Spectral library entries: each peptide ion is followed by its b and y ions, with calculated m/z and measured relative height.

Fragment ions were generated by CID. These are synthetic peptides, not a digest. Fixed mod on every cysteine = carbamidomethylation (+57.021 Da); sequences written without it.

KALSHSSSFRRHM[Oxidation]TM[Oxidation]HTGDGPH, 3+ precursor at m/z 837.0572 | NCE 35
310.151|19 y3 / 771.391|4 b13^2+ / 798.410|4 b8 /
821.915|8 b14^2+ / 963.962|4 b16^2+ / 986.929|4 y17^2+ /
1098.974|8 y19^2+ / 1100.510|100 b19^2+ / 1101.580|12 b10 /
1129.021|12 b20^2+ / 1155.516|4 y20^2+

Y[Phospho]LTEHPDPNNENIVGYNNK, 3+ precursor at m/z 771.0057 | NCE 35
261.156|2 y2 / 347.680|2 y6^2+ / 357.121|2 b2 /
375.199|9 y3 / 404.222|2 y7^2+ / 458.169|1 b3 /
461.243|1 y8^2+ / 468.679|1 b7^2+ / 517.205|2 b8^2+ /
525.764|3 y9^2+ / 538.262|13 y4 / 574.226|5 b9^2+ /
582.786|5 y10^2+ / 587.211|1 b4 / 595.283|65 y5 /
631.248|10 b10^2+ / 639.807|6 y11^2+ / 688.334|26 y12^2+ /
694.352|100 y6 / 695.769|48 b11^2+ / 724.270|7 b5 /
745.847|5 y13^2+ / 752.791|56 b12^2+ / 794.374|6 y14^2+ /
807.436|14 y7 / 809.333|99 b13^2+ / 821.323|3 b6 /
858.867|49 b14^2+ / 887.378|13 b15^2+ / 921.479|27 y8 /
927.424|2 y16^2+ / 936.350|22 b7 / 968.909|29 b16^2+ /
977.948|20 y17^2+ / 1025.931|4 b17^2+ / 1033.403|1 b8 /
1034.490|5 y18^2+ / 1050.521|6 y9 / 1082.952|4 b18^2+ /
1147.446|7 b9 / 1164.564|3 y10 / 1261.489|4 b10 /
1375.660|1 y12 / 1390.531|2 b11 / 1504.574|1 b12

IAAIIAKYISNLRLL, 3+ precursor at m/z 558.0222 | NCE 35
185.128|7 b2 / 245.186|1 y2 / 256.166|7 b3 /
314.711|1 y5^2+ / 341.237|7 b7^2+ / 358.227|3 y6^2+ /
369.250|10 b4 / 401.287|6 y3 / 414.769|2 y7^2+ /
422.768|3 b8^2+ / 479.310|4 b9^2+ / 482.334|8 b5 /
496.300|4 y8^2+ / 514.371|13 y4 / 522.826|7 b10^2+ /
579.848|2 b11^2+ / 595.866|28 y10^2+ / 628.414|4 y5 /
636.390|1 b12^2+ / 652.408|67 y11^2+ / 681.466|2 b7 /
708.951|25 y12^2+ / 714.440|5 b13^2+ / 715.446|14 y6 /
744.469|100 y13^2+ / 770.982|9 b14^2+ / 779.988|16 y14^2+ /
828.530|1 y7 / 844.529|7 b8 / 957.613|2 b9

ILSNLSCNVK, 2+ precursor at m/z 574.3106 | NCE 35
227.175|17 b2 / 314.207|4 b3 / 360.224|3 y3 /
428.250|7 b4 / 461.227|11 y8^2+ / 517.769|18 y9^2+ /
520.255|11 y4 / 541.334|18 b5 / 607.287|55 y5 /
628.366|2 b6 / 720.371|11 y6 / 834.414|13 y7 /
921.446|100 y8 / 1001.508|6 b9 / 1034.530|5 y9

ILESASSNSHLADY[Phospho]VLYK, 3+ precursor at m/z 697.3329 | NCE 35
227.175|7 b2 / 310.176|2 y2 / 356.218|4 b3 /
383.183|1 y5^2+ / 423.260|1 y3 / 443.250|1 b4 /
514.287|4 b5 / 532.757|2 y8^2+ / 570.288|1 b11^2+ /
601.319|2 b6 / 605.807|2 b12^2+ / 644.802|2 y10^2+ /
663.320|3 b13^2+ / 688.351|26 b7 / 745.340|8 y12^2+ /
765.358|2 y5 / 784.835|1 b14^2+ / 788.856|18 y13^2+ /
802.394|1 b8 / 824.374|13 y14^2+ / 834.369|1 b15^2+ /
867.890|27 y15^2+ / 880.385|2 y6 / 889.426|1 b9 /
890.911|1 b16^2+ / 932.412|100 y16^2+ / 951.422|3 y7 /
972.443|2 b17^2+ / 988.954|15 y17^2+ / 1064.506|1 y8

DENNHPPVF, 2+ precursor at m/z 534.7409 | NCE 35
166.086|17 y1 / 245.077|5 b2 / 359.120|1 b3 /
362.207|1 y3 / 402.667|2 b7^2+ / 412.706|2 y7^2+ /
452.201|100 b8^2+ / 459.260|15 y4 / 473.163|3 b4 /
596.319|2 y5 / 610.222|10 b5 / 710.362|3 y6 /
824.405|10 y7 / 903.396|60 b8

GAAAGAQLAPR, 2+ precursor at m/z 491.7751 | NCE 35
175.119|4 y1 / 200.103|6 b3 / 271.140|12 b4 /
272.172|100 y2 / 328.162|6 b5 / 343.209|49 y3 /
356.709|2 y7^2+ / 392.227|12 y8^2+ / 399.199|13 b6 /
427.746|21 y9^2+ / 456.293|17 y4 / 463.264|2 y10^2+ /
527.257|10 b7 / 584.352|16 y5 / 640.341|39 b8 /
655.389|14 y6 / 711.378|97 b9 / 712.410|72 y7 /
783.447|9 y8 / 808.431|3 b10 / 854.484|1 y9